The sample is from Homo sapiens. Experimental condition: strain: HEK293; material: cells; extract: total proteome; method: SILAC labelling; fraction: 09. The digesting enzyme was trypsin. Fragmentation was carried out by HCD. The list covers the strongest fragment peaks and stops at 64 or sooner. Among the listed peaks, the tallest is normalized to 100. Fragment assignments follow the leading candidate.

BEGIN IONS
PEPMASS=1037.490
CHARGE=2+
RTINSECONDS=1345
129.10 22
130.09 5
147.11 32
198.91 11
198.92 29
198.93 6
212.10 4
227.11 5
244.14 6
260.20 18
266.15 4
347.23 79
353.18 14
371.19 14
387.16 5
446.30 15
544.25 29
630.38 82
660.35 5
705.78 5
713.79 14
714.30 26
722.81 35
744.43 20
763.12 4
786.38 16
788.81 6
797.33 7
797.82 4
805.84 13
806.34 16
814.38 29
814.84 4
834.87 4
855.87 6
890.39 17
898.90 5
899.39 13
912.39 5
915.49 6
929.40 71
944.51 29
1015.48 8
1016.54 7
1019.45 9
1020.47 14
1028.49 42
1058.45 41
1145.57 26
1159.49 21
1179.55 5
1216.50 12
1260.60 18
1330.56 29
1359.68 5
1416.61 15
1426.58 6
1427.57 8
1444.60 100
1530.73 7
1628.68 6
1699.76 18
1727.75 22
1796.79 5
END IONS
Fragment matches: 147.11 (y1 +K) | 260.20 (y2 +L) | 347.23 (y3 +S) | 446.30 (y4 +V) | 630.38 (y6 +PS) | 744.43 (y7 +N) | 915.49 (y9 +GN) | 1016.54 (y10 +T) | 1145.57 (y11 +E) | 1260.60 (y12 +D) | 1359.68 (y13 +V) | 1530.73 (y15 +GN) | 244.14 (b2 +SR) | 544.25 (b6) | 814.38 (b9 +GNV) | 929.40 (b10 +D) | 1058.45 (b11 +E) | 1159.49 (b12 +T) | 1216.50 (b13 +G) | 1330.56 (b14 +N) | 1444.60 (b15 +N) | 722.81 (b15++) | 1628.68 (b17 +PS) | 814.84 (b17++) | 1727.75 (b18 +V) | 129.10 (y1-H2O) | 130.09 (y1-NH3) | 1699.76 (y17-NH3) | 227.11 (b2-NH3) | 912.39 (b10-NH3) | 1426.58 (b15-H2O) | 1427.57 (b15-NH3) | 713.79 (b15-H2O++) | 714.30 (b15-NH3++) | 805.84 (b17-H2O++) | 806.34 (b17-NH3++) | 855.87 (b18-NH3++) | 1796.79 (b19-H2O) | 898.90 (b19-H2O++) | 899.39 (b19-NH3++) | 786.38 (a9) | 1416.61 (a15) | 1028.49 (precursor-H2O++) | 212.10 (int(NP)) | 371.19 (int(PSVS)) | 387.16 (int(TGNN))
Possible identities:
* SRGGGEGNVDETGNNPSVSLK, 0.99
Mods: none; Chemical formula: C82H136N28O35; Intensity explained: 84%; Bond coverage: 14 of 20; Source protein: Transcriptional regulator ATRX (ATRX, P46100); Position in protein: 1962-1982; Species: Homo sapiens; Precursor neutral mass: 2072.965 Da; Order not shown by the fragments: S1-R2, G3-E6, G7-N8, P16-S17